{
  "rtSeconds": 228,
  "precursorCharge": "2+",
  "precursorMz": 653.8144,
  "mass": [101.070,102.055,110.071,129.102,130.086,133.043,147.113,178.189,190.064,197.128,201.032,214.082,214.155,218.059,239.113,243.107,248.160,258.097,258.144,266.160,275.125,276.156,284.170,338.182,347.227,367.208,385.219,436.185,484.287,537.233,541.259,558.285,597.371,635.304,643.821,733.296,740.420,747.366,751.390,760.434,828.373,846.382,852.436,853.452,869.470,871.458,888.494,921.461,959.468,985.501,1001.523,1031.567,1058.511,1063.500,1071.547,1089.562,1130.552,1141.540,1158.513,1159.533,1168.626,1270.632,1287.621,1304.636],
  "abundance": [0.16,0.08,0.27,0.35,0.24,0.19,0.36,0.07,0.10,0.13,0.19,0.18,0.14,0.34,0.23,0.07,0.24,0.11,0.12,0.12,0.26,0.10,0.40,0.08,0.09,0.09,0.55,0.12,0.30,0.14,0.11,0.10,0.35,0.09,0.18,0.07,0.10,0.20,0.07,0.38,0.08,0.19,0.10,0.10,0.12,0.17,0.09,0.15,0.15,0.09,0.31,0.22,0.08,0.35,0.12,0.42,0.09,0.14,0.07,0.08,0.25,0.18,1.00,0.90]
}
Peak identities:
385.219: y(3)
1089.562: y(9)
284.170: y(2)
760.434: y(6)
147.113: y(1)
597.371: y(5)
129.102: y(1)-H2O
218.059: b(2)
484.287: y(4)
110.071: immonium H
130.086: y(1)-NH3
133.043: immonium C(cam)
871.458: y(7)-NH3
101.070: immonium Q
266.160: y(2)-H2O
1071.547: y(9)-H2O
190.064: a(2)
367.208: y(3)-H2O
888.494: y(7)
985.501: y(8)-NH3
338.182: int. VTH
ID: GC[+57.0215]SNQYLVTHK (prob. 99%)
Mods: carbamidomethylation on C2
Precursor error: +0.5 ppm
Share of listed intensity explained: 40%
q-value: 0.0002
Order taken from the database: G1-C2, S3-N4

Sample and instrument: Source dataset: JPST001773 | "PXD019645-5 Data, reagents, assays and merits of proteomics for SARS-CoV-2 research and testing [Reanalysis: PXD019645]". The sample was digested using trypsin. MS instrument: Orbitrap Fusion Lumos.